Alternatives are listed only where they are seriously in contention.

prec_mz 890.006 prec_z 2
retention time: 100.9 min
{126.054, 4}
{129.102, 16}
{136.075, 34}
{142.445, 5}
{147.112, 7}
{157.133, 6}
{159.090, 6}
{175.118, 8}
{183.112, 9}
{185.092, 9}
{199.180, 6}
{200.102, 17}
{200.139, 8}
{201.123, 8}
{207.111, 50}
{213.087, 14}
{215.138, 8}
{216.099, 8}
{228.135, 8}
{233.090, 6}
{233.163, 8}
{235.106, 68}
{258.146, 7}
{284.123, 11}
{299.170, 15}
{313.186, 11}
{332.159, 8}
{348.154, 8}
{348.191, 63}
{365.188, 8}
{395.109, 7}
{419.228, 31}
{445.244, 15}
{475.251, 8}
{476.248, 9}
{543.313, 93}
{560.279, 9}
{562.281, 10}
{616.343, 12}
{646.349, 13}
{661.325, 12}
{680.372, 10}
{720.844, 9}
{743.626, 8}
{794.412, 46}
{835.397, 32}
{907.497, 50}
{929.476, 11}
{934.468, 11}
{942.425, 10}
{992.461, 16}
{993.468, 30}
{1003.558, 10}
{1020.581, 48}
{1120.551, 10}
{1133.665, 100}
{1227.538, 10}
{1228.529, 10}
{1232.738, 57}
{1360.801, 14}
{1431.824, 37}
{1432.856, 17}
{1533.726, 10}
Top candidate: SFIAQVIILNHPGEIK - 0.90
PTMs: none
Monoisotopic mass: 1778.0091 Da
Backbone bonds with an ion: 11 of 15
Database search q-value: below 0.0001
Neutral mass: 1777.997 Da
Residues the ladder does not order: S1-F2, P12-I15
Marked peaks:
  129.102 y1-18
  147.112 y1
  200.102 AQ internal
  200.139 QV-28 internal
  207.111 a2
  228.135 QV internal
  235.106 b2
  284.123 PGE internal
  299.170 AQV internal
  313.186 IAQ internal
  348.191 b3
  419.228 b4
  445.244 y8-18(2+)
  543.313 y5
  646.349 b6
  680.372 y6
  794.412 y7
  907.497 y8
  1003.558 y9-17
  1020.581 y9
  1133.665 y10
  1232.738 y11
  1360.801 y12
  1431.824 y13

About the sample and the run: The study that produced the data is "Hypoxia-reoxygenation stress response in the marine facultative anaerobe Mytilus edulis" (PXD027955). The analysed material came from Mytilus edulis. The sample: material: digestive gland mitochondria; extract: phosphoprotein enrichment; treatment: normoxic control. The digesting enzyme was trypsin. Mass spectrometer: Q Exactive.